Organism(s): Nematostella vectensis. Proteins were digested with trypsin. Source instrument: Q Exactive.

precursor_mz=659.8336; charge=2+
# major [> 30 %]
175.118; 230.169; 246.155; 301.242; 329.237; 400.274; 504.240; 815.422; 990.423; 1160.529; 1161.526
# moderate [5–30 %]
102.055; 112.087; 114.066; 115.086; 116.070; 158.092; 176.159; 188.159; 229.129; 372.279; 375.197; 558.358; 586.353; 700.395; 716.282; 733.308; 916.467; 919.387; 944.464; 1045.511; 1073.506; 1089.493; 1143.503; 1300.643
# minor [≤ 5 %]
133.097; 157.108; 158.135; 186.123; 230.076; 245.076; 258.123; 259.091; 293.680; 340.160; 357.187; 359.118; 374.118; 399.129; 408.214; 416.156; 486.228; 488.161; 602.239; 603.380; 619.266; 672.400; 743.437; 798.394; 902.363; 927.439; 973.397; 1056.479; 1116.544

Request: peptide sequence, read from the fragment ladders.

The precursor is at m/z 659.8336, its charge is 2+, and its neutral mass is 1317.653 Da.

The y ions, taken from the C-terminus, build up from water plus a proton (19.018):
y1 175.118: +156.100 = R
y2 246.155: +71.037 = A
y3 375.197: +129.042 = E
y4 504.240: +129.043 = E
y5 619.266: +115.026 = D
y6 733.308: +114.042 = N
y7 919.387: +186.079 = W
y8 990.423: +71.036 = A
Whole peptide (MH+) minus the last y ion: 328.24 = V with the terminal +229.16

Beginning at a proton (1.007), read the b ions from the N-terminus:
b1 329.237: +328.230 = V with the terminal +229.16
b2 400.274: +71.037 = A
b3 586.353: +186.079 = W
b4 700.395: +114.042 = N
b5 815.422: +115.027 = D
b6 944.464: +129.042 = E
b7 1073.506: +129.042 = E
Taking water and the last b ion from MH+ leaves 227.14 = perhaps A + R, or L/I + N, or Q + V (order unknown)

Calculated mass 1317.652 Da; matched peptide [+229.1629]-VAWNDEEAR.

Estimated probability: 99%
Labelled peaks: {"imm. E": 102.055, "imm. R-NH3": 112.087, "y1-H2O": 157.108, "y1-NH3": 158.092, "y1": 175.118, "y2-NH3": 229.129, "internal ND": 230.076, "intact tag": 230.169, "internal DE": 245.076, "y2": 246.155, "internal AW": 258.123, "internal EE": 259.091, "a1": 301.242, "b1": 329.237, "y3-H2O": 357.187, "internal NDE": 359.118, "a2": 372.279, "internal DEE": 374.118, "y3": 375.197, "b2": 400.274, "internal WND": 416.156, "y4-H2O": 486.228, "internal NDEE": 488.161, "y4": 504.240, "a3": 558.358, "b3": 586.353, "y5-NH3": 602.239, "y5": 619.266, "a4": 672.400, "b4": 700.395, "y6-NH3": 716.282, "y6": 733.308, "b5-NH3": 798.394, "b5": 815.422, "y7-NH3": 902.363, "a6": 916.467, "y7": 919.387, "b6-NH3": 927.439, "b6": 944.464, "y8-NH3": 973.397, "y8": 990.423, "a7": 1045.511, "b7-NH3": 1056.479, "b7": 1073.506}